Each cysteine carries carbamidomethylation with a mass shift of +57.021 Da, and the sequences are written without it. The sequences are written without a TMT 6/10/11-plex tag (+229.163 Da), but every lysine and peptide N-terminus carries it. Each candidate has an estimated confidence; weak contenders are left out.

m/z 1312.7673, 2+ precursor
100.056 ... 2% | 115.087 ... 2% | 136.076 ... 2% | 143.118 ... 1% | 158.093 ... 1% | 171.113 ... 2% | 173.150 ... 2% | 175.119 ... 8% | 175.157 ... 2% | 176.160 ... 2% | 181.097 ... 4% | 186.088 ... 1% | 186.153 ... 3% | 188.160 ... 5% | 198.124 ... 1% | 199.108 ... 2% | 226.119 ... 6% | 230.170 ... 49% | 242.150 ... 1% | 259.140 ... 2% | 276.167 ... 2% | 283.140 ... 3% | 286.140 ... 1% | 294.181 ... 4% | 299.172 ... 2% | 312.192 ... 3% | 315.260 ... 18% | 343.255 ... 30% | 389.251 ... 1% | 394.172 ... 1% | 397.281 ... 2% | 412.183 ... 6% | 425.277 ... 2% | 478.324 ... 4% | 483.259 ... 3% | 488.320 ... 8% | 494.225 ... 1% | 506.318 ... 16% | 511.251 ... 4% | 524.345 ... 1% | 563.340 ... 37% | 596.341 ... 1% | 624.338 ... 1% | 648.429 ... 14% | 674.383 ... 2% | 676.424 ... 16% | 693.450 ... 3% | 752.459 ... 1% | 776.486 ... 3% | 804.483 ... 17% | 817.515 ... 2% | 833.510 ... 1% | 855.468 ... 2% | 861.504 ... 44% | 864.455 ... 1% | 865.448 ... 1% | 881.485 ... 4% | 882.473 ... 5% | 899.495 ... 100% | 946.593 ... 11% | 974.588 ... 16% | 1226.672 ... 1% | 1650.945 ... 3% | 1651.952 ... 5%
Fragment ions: 136.076 is imm. Y | 143.118 is internal GI-CO | 158.093 is y1-NH3 | 171.113 is internal GI | 175.119 is y1 | 181.097 is internal PT-H2O | 186.088 is internal QG | 198.124 is internal PQ-CO | 199.108 is internal PT | 226.119 is internal PQ | 230.170 is cleaved tag | 242.150 is internal IQ | 259.140 is y2-NH3 | 276.167 is y2 | 283.140 is internal PQG | 286.140 is internal GEV | 294.181 is internal IPT-H2O | 299.172 is internal GIQ | 312.192 is internal IPT | 315.260 is a1 | 343.255 is b1 | 389.251 is y3 | 412.183 is internal PQGE | 425.277 is internal IPTL | 478.324 is a2 | 488.320 is y4 | 506.318 is b2 | 511.251 is internal PQGEV | 524.345 is internal PTLIV | 563.340 is b3 | 624.338 is internal PQGEVI | 648.429 is a4 | 674.383 is y6 | 676.424 is b4 | 776.486 is a5 | 804.483 is b5 | 833.510 is a6 | 861.504 is b6 | 881.485 is y8-H2O | 882.473 is y8-NH3 | 899.495 is y8 | 946.593 is a7 | 974.588 is b7 | 1226.672 is y11 | 1650.945 is y15 | 1651.952 is y15 13C
ID: LYGIQGIPTLIVLDPQGEVITR
Assignment confidence: confident, 99%
Mods: only the fixed ones
Formula: C118[13C]4H203N28[15N]O34
Explained intensity: 93%
Bond coverage: 14 of 21
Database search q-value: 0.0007
Protein: Nucleoredoxin (Nxn, P97346)
Location: 269-290
Organism: Mus musculus
Stretches of unproven order: P8-I11, V12-D14, P15-Q16, G17-E18

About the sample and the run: The sample analysed here came from Mus musculus. Conditions of this sample: strain: C57BL/6 background; material: tibialis anterior muscle; health: mixed: healthy and Duchenne muscular dystrophy models; multiplexed genotypes: wild type, mdx, mdx52 (3 mice each); fraction: IEF fraction 39. Proteolytic enzyme: trypsin. Acquired on Q Exactive with HCD.